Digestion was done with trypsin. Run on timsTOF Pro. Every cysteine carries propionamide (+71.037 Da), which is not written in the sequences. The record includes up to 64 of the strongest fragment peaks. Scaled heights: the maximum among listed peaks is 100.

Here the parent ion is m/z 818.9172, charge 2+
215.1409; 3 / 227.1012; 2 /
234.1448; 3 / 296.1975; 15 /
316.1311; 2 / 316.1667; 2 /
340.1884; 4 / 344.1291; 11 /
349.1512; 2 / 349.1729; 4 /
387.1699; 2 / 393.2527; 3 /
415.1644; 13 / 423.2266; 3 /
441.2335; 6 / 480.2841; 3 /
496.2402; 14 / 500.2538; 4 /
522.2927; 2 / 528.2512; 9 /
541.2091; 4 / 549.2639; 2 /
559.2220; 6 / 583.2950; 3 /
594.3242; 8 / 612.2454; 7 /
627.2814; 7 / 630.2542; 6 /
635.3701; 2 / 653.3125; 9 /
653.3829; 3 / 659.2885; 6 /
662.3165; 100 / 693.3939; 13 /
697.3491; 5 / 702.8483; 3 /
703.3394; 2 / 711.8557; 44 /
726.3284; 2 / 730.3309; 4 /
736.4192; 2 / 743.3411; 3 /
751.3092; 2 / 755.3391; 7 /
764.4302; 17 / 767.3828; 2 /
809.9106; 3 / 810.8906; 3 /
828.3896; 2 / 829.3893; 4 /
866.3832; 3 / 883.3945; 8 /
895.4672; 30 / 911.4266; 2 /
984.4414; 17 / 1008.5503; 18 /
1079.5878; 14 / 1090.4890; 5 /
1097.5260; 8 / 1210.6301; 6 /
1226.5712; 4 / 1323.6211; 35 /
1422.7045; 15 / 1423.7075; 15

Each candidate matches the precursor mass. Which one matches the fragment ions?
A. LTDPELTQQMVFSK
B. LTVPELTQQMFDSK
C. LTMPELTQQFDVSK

B, that is, LTVPELTQQMFDSK.

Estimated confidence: 99%
Assignments:
- b2, 215.1409
- internal-PE, 227.1012
- y2, 234.1448
- b3-H2O, 296.1975
- internal-PEL, 340.1884
- y3, 349.1729
- b4-H2O, 393.2527
- internal-PELT, 441.2335
- y4, 496.2402
- b5-H2O, 522.2927
- y9++, 549.2639
- y5, 627.2814
- b6-H2O, 635.3701
- y11-H2O++, 653.3125
- b6, 653.3829
- y11++, 662.3165
- internal-PELTQQ, 697.3491
- y12-H2O++, 702.8483
- y12-NH3++, 703.3394
- y12++, 711.8557
- b7-H2O, 736.4192
- y6, 755.3391
- prec-H2O++, 809.9106
- y7-NH3, 866.3832
- y7, 883.3945
- y8, 984.4414
- y9, 1097.5260
- y10, 1226.5712
- y11, 1323.6211
- y12, 1422.7045
- y12 13C, 1423.7075